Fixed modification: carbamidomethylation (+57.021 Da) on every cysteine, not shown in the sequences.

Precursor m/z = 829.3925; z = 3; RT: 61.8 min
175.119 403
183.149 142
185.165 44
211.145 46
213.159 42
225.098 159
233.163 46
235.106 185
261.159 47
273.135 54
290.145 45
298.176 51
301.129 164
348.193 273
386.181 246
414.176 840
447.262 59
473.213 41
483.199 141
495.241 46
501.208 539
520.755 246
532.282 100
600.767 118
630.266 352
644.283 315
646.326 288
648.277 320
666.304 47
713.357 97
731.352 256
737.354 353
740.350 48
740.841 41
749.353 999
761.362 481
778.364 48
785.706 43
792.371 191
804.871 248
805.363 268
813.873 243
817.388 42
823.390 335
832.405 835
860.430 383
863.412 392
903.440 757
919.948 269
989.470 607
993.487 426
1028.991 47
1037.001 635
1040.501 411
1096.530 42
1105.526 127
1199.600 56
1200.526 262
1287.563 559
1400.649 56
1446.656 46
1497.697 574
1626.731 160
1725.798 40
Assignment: (ac)-AYHSFLVEPISCHAWNK(gg)DR (confidence 0.99)
Molecular formula: C111H160N32O32S | Theoretical neutral mass: 2485.1597 Da | Mass error: -1.6 ppm | Bond coverage: 17 of 18 | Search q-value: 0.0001 | Measured neutral mass: 2485.156 Da
Labelled peaks: 175.12 -> y1; 183.15 -> internal-PI-CO; 185.17 -> internal-LV-CO; 211.15 -> internal-PI; 213.16 -> internal-LV; 225.10 -> internal-HS; 233.16 -> internal-FL-CO; 235.11 -> internal-SF; 261.16 -> internal-FL; 273.14 -> internal-YH-CO; 290.15 -> y2; 298.18 -> internal-PIS; 301.13 -> internal-YH; 348.19 -> internal-SFL; 386.18 -> a3; 414.18 -> b3; 447.26 -> internal-SFLV; 473.21 -> a4; 483.20 -> b4-H2O; 495.24 -> b8++; 501.21 -> b4; 520.76 -> y7++; 532.28 -> y3; 600.77 -> y8++; 630.27 -> b5-H2O; 644.28 -> y9++; 646.33 -> y4; 648.28 -> b5; 666.30 -> internal-PISCHA; 737.35 -> y17+++; 740.35 -> y11-H2O++; 740.84 -> y11-NH3++; 749.35 -> y11++; 761.36 -> b6; 792.37 -> b13++; 804.87 -> y12-H2O++; 805.36 -> y12-NH3++; 813.87 -> y12++; 823.39 -> parent-H2O+++; 832.41 -> y5; 860.43 -> b7; 863.41 -> y13++; 903.44 -> y6; 919.95 -> y14++; 989.47 -> b8; 993.49 -> y15++; 1037.00 -> y16++; 1040.50 -> y7; 1096.53 -> y17-H2O++; 1105.53 -> y17++; 1199.60 -> b10; 1200.53 -> y8; 1287.56 -> y9; 1400.65 -> y10; 1446.66 -> b12; 1497.70 -> y11; 1626.73 -> y12; 1725.80 -> y13

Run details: Source species: Mus musculus. Recorded for this sample: material: macrophages; treatment: interleukin-4; extract: K-ε-GG ubiquitin remnant peptide enrichment. The enzyme used for digestion was trypsin. Spectra were acquired by HCD fragmentation; the instrument was Q Exactive.